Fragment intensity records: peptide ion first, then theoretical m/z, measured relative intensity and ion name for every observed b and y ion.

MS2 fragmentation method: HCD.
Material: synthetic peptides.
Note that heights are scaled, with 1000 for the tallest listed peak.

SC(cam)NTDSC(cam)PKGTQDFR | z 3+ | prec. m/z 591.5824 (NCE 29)
175.119 [30] (y1)
248.070 [350] (b2)
322.187 [590] (y2)
362.113 [20] (b3)
426.222 [20] (y7++)
463.161 [20] (b4)
474.749 [120] (y8++)
554.764 [60] (y9++)
565.273 [30] (y4)
578.188 [20] (b5)
598.280 [230] (y10++)
655.793 [200] (y11++)
666.321 [20] (y5)
706.317 [380] (y12++)
723.342 [150] (y6)
763.339 [1000] (y13++)
843.354 [30] (y14++)
851.437 [30] (y7)
948.490 [180] (y8)
1108.520 [10] (y9)
1195.552 [20] (y10)
1310.579 [20] (y11)

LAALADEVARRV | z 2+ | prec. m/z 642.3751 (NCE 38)
118.086 [20] (y1)
185.128 [910] (b2)
256.166 [1000] (b3)
274.187 [90] (y2)
365.222 [910] (y6++)
369.250 [110] (b4)
422.735 [50] (y7++)
430.288 [20] (y3)
440.287 [30] (b5)
458.254 [60] (y8++)
501.326 [30] (y4)
514.796 [120] (y9++)
550.315 [250] (y10++)
555.314 [70] (b6)
583.836 [160] (b11++)
585.833 [210] (y11++)
600.394 [80] (y5)
684.356 [10] (b7)
729.437 [120] (y6)
844.464 [70] (y7)
915.501 [130] (y8)
1010.563 [70] (b10)
1028.585 [80] (y9)
1099.622 [60] (y10)
1170.659 [20] (y11)

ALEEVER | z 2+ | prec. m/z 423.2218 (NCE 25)
175.119 [60] (y1)
185.128 [290] (b2)
304.162 [70] (y2)
314.171 [30] (b3)
331.161 [10] (y5++)
387.703 [60] (y6++)
403.230 [110] (y3)
443.214 [10] (b4)
532.273 [270] (y4)
661.315 [1000] (y5)
774.399 [40] (y6)

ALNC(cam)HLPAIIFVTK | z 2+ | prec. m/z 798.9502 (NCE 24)
147.113 [80] (y1)
185.128 [30] (b2)
248.160 [310] (y2)
299.171 [70] (b3)
347.229 [140] (y3)
459.202 [60] (b4)
494.297 [210] (y4)
495.763 [70] (b9++)
552.305 [260] (b10++)
569.853 [40] (y10++)
596.261 [280] (b5)
607.381 [90] (y5)
625.839 [220] (b11++)
649.868 [200] (y11++)
675.374 [70] (b12++)
706.890 [510] (y12++)
709.345 [860] (b6)
720.465 [30] (y6)
725.897 [100] (b13++)
763.432 [80] (y13++)
791.503 [20] (y7)
877.435 [50] (b8)
888.555 [1000] (y8)
990.519 [200] (b9)
1001.639 [350] (y9)
1103.603 [260] (b10)
1138.698 [220] (y10)
1250.671 [140] (b11)
1298.729 [40] (y11)
1349.740 [220] (b12)
1412.772 [20] (y12)
1450.787 [60] (b13)

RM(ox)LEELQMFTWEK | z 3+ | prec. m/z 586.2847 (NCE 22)
147.113 [60] (y1)
273.639 [40] (b4++)
276.155 [50] (y2)
338.160 [110] (b5++)
355.679 [60] (y5++)
394.702 [270] (b6++)
417.228 [50] (b3)
421.199 [130] (y6++)
458.731 [330] (b7++)
462.235 [110] (y3)
485.229 [160] (y7++)
524.252 [160] (b8++)
541.771 [70] (y8++)
546.270 [120] (b4)
563.282 [270] (y4)
597.786 [50] (b9++)
648.310 [70] (b10++)
675.313 [1000] (b5)
710.351 [670] (y5)
788.397 [380] (b6)
841.391 [930] (y6)
916.456 [380] (b7)
969.450 [330] (y7)
1047.496 [70] (b8)
1082.534 [10] (y8)
1194.565 [10] (b9)

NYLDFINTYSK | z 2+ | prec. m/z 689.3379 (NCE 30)
147.113 [30] (y1)
234.145 [90] (y2)
278.114 [520] (b2)
391.198 [360] (b3)
397.208 [110] (y3)
498.256 [130] (y4)
506.225 [60] (b4)
612.299 [330] (y5)
653.293 [30] (b5)
725.383 [270] (y6)
872.451 [370] (y7)
987.478 [1000] (y8)
1100.562 [980] (y9)
1263.626 [20] (y10)

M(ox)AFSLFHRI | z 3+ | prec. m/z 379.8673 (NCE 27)
132.102 [20] (y1)
213.135 [190] (y3++)
219.080 [50] (b2)
286.669 [220] (y4++)
288.203 [190] (y2)
343.211 [80] (y5++)
366.148 [40] (b3)
386.727 [360] (y6++)
425.262 [1000] (y3)
453.180 [20] (b4)
460.261 [110] (y7++)
495.780 [40] (y8++)
572.330 [820] (y4)
685.414 [140] (y5)
772.446 [220] (y6)

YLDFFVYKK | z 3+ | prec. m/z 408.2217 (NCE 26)
147.113 [180] (y1)
219.639 [40] (y3++)
269.173 [60] (y4++)
275.208 [260] (y2)
277.155 [170] (b2)
342.708 [130] (y5++)
392.182 [350] (b3)
416.242 [480] (y6++)
438.271 [760] (y3)
473.755 [920] (y7++)
530.297 [680] (y8++)
537.340 [820] (y4)
538.776 [20] (b8++)
539.250 [80] (b4)
684.408 [1000] (y5)
686.318 [40] (b5)
831.476 [450] (y6)
946.503 [370] (y7)

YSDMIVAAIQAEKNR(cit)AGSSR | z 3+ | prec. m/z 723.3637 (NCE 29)
175.119 [20] (y1)
251.103 [190] (b2)
366.130 [510] (b3)
406.204 [60] (y4)
477.242 [90] (y5)
497.170 [150] (b4)
538.776 [50] (y10++)
602.805 [70] (y11++)
610.254 [110] (b5)
634.327 [20] (y6)
659.347 [120] (y12++)
694.866 [200] (y13++)
730.384 [530] (y14++)
748.370 [80] (y7)
779.918 [1000] (y15++)
836.460 [380] (y16++)
851.397 [20] (b8)
876.465 [50] (y8)
901.981 [150] (y17++)
959.494 [370] (y18++)
1003.010 [240] (y19++)
1005.507 [80] (y9)
1076.544 [80] (y10)
1204.603 [90] (y11)
1317.687 [20] (y12)
1459.761 [20] (y14)

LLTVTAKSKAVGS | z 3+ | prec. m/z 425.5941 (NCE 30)
106.050 [120] (y1)
163.071 [100] (y2)
227.175 [270] (b2)
262.140 [50] (y3)
328.223 [20] (b3)
333.177 [20] (y4)
338.703 [40] (y7++)
374.222 [60] (y8++)
424.745 [560] (y9++)
461.272 [60] (y5)
474.280 [290] (y10++)
524.803 [1000] (y11++)
548.304 [240] (y6)
581.346 [570] (y12++)
676.399 [220] (y7)
747.436 [210] (y8)
848.484 [480] (y9)
947.552 [70] (y10)

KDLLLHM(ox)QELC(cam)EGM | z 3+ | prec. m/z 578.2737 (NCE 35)
150.058 [1000] (y1)
207.080 [550] (y2)
244.129 [100] (b2)
336.122 [30] (y3)
357.213 [80] (b3)
360.724 [10] (b6++)
434.241 [20] (b7++)
470.297 [60] (b4)
496.153 [20] (y4)
498.271 [150] (b8++)
562.792 [540] (b9++)
583.381 [70] (b5)
619.334 [320] (b10++)
699.349 [100] (b11++)
720.440 [80] (b6)
763.871 [20] (b12++)
792.381 [20] (b13++)
867.476 [30] (b7)
995.534 [10] (b8)
1124.577 [40] (b9)
1237.661 [30] (b10)

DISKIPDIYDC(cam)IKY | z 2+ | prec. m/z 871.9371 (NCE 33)
182.081 [100] (y1)
229.118 [350] (b2)
310.176 [560] (y2)
316.150 [250] (b3)
423.260 [50] (y3)
444.245 [400] (b4)
523.282 [30] (b9++)
557.329 [1000] (b5)
583.291 [250] (y4)
593.776 [50] (y9++)
698.318 [120] (y5)
757.882 [40] (y12++)
769.409 [50] (b7)
861.381 [120] (y6)
882.493 [80] (b8)
974.465 [130] (y7)
1089.492 [40] (y8)
1160.583 [40] (b10)
1186.545 [870] (y9)
1299.629 [100] (y10)

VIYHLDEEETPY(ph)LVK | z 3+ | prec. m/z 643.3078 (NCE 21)
147.113 [60] (y1)
213.160 [110] (b2)
246.181 [10] (y2)
350.177 [440] (y5++)
400.701 [410] (y6++)
435.721 [30] (b7++)
465.223 [40] (y7++)
500.243 [100] (b8++)
529.744 [30] (y8++)
564.764 [300] (b9++)
602.295 [30] (y4)
615.288 [360] (b10++)
626.366 [10] (b5)
699.348 [1000] (y5)
741.393 [40] (b6)
776.850 [10] (y12++)
800.395 [320] (y6)
858.382 [250] (y13++)
870.436 [110] (b7)
914.924 [30] (y14++)
929.438 [80] (y7)
999.478 [200] (b8)
1058.481 [20] (y8)
1128.521 [320] (b9)
1229.568 [110] (b10)